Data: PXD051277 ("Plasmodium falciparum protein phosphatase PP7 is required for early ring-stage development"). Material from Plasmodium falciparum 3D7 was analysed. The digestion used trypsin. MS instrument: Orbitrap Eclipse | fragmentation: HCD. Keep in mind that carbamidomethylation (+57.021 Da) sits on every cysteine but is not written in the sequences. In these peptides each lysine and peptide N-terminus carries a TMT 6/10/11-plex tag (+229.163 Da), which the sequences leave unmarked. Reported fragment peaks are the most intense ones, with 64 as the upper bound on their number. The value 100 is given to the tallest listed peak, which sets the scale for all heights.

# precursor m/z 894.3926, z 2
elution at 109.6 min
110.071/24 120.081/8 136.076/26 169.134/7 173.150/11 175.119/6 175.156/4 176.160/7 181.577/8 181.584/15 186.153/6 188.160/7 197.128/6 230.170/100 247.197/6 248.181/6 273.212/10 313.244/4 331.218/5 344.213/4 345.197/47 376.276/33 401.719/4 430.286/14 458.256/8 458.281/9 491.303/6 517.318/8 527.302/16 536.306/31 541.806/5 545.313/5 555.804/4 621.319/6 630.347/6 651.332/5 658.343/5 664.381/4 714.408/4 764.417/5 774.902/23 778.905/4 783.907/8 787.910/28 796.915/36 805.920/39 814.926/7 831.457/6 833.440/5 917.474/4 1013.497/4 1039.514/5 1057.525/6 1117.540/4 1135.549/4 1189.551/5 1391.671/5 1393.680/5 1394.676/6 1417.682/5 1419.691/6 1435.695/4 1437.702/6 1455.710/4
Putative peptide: DLSMT[Phospho]S[Phospho]LDCK
Est. probability: 65%
Runners-up: DLS[Phospho]MTS[Phospho]LDCK (prob. 30%)
Too few site-determining ions to place the modification firmly.
Taxon: Plasmodium falciparum
Precursor neutral mass: 1786.771 Da
What each peak is (best match):
230.170 → tag ion
345.197 → b_1
376.276 → y_1
430.286 → a_2
458.281 → b_2
517.318 → a_3
527.302 → b_3-H2O
536.306 → y_2
545.313 → b_3
651.332 → y_3
658.343 → b_4-H2O
764.417 → y_4
833.440 → y_5-H3PO4